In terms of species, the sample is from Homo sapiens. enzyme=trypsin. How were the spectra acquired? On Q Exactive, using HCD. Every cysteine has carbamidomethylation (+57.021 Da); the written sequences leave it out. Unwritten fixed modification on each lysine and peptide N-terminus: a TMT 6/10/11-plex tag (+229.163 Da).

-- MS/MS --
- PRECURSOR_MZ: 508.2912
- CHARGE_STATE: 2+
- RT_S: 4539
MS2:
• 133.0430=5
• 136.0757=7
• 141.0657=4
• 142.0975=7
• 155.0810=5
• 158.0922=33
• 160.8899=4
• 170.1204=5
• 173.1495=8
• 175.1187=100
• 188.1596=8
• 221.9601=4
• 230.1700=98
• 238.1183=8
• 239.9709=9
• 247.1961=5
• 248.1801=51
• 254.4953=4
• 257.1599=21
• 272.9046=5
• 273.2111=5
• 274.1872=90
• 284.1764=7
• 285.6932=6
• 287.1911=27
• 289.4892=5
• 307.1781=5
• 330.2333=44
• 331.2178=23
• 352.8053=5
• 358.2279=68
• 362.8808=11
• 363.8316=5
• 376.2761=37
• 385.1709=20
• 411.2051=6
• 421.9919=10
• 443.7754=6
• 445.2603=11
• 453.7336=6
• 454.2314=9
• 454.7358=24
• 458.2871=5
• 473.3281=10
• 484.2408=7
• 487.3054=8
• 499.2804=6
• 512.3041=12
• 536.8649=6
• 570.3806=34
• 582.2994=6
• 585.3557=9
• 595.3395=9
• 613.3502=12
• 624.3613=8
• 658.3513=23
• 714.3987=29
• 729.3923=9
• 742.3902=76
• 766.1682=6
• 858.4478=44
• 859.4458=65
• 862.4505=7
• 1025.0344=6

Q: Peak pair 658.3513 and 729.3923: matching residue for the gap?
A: The gap equals 71.0410 and corresponds to alanine (A), which has a residue mass of 71.0371.

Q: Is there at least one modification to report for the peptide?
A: No modification to report.

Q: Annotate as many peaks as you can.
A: 155.0810: int(PG), 158.0922: y1-NH3, 175.1187: y1, 230.1700: cleaved tag, 257.1599: y2-NH3, 274.1872: y2, 287.1911: b1, 330.2333: a2, 358.2279: b2, 385.1709: int(PGTE), 484.2408: int(PGTEV), 499.2804: parent-H2O++, 512.3041: b4, 585.3557: a5, 595.3395: b5-H2O, 613.3502: b5, 658.3513: y6, 714.3987: a6, 729.3923: y7, 742.3902: b6

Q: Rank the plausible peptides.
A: GAPGTEVR 0.98

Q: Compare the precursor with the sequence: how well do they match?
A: The expected m/z is 508.2903, making the error +1.7 ppm.

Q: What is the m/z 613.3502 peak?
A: That's b5 at m/z 613.3502, in other words the first 5 residues (GAPGT), charge 1+.

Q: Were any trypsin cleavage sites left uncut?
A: None.